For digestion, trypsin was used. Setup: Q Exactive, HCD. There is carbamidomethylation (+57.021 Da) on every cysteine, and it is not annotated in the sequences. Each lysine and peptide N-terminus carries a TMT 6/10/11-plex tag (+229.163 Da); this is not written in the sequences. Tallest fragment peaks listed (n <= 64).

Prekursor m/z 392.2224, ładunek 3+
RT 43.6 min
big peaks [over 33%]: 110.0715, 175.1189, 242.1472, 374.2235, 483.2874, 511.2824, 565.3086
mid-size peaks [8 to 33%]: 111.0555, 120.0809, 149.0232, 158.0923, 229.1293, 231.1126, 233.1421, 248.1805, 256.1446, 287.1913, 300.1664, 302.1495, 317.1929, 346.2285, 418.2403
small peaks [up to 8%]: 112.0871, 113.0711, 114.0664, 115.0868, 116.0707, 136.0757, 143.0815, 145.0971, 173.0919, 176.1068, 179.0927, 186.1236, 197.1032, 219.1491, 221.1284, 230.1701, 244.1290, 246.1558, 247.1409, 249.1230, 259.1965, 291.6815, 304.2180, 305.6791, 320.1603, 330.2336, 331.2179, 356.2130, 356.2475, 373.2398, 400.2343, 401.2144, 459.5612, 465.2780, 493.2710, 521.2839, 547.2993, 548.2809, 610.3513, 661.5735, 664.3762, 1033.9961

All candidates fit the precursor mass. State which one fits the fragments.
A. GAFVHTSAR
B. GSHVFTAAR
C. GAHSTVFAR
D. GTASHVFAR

B, GSHVFTAAR. Count the b and y ions that match: 3 for A, 12 for B, 3 for C and 3 for D.

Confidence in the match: confident, 99%
Fragment ions:
110.0715  imm(H)
112.0871  imm(R-NH3)
115.0868  internal-AA-CO
120.0809  imm(F)
143.0815  internal-AA
145.0971  internal-TA-CO
158.0923  y(1)-NH3
173.0919  internal-TA
175.1189  y(1)
221.1284  internal-FT-CO
229.1293  y(2)-NH3
230.1701  whole tag
231.1126  internal-FT-H2O
244.1290  internal-TAA
246.1558  y(2)
247.1409  b(3)-H2O²⁺
249.1230  internal-FT
256.1446  b(3)²⁺
259.1965  a(1)
287.1913  b(1)
300.1664  y(3)-NH3
302.1495  internal-FTA-H2O
305.6791  b(4)²⁺
317.1929  y(3)
320.1603  internal-FTA
346.2285  a(2)
356.2130  b(2)-H2O
374.2235  b(2)
400.2343  y(4)-H2O
418.2403  y(4)
483.2874  a(3)
493.2710  b(3)-H2O
511.2824  b(3)
547.2993  y(5)-H2O
548.2809  y(5)-NH3
565.3086  y(5)
610.3513  b(4)
664.3762  y(6)